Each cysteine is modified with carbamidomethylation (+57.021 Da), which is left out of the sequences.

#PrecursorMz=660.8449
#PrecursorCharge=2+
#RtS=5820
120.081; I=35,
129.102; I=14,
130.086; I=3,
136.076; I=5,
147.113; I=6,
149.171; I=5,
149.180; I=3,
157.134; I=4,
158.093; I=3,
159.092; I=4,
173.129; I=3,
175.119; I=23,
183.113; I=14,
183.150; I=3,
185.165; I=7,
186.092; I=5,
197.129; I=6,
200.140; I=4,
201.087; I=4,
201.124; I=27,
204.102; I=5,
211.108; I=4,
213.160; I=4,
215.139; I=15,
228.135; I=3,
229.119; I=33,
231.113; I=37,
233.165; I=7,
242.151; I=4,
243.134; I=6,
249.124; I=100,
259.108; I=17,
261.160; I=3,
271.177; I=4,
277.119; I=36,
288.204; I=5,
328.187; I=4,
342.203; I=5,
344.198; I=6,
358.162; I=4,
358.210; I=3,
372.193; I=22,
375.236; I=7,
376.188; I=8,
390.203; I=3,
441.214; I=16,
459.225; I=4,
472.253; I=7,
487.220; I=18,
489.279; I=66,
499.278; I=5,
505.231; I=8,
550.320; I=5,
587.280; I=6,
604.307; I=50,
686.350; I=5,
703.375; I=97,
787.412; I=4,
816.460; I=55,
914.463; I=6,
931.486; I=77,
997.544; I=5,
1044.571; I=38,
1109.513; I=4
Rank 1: EFLDIVDNSIR
P(correct): 0.99
Mass error: +2.4 ppm
Share of listed intensity explained: 81%
Backbone bonds with an ion: 9 of 10
Taxon: Fusobacterium nucleatum
Precursor neutral mass: 1319.675 Da
Assigned peaks:
imm. F: 120.081
y1-NH3+: 158.093
internal SI-CO: 173.129
y1+: 175.119
internal SI-H2O: 183.113
internal IV-CO: 185.165
internal SI: 201.124
internal IV: 213.160
internal LD: 229.119
internal FL-CO: 233.165
a2+: 249.124
b2-H2O+: 259.108
internal FL: 261.160
y2-NH3+: 271.177
b2+: 277.119
y2+: 288.204
internal DIV: 328.187
internal LDI: 342.203
y3-NH3+: 358.210
b3-H2O+: 372.193
y3+: 375.236
internal FLD: 376.188
b3+: 390.203
y4-NH3+: 472.253
b4-H2O+: 487.220
y4+: 489.279
b4+: 505.231
y5-NH3+: 587.280
y5+: 604.307
y6-NH3+: 686.350
y6+: 703.375
y7+: 816.460
y8-NH3+: 914.463
y8+: 931.486
y9+: 1044.571

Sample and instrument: This one is from Fusobacterium nucleatum subsp. nucleatum ATCC 23726. Recorded for this sample: strain: ATCC 23726; material: cells; genome: NZ_CP028109.1. Enzyme: trypsin. Measured on Orbitrap Fusion (HCD).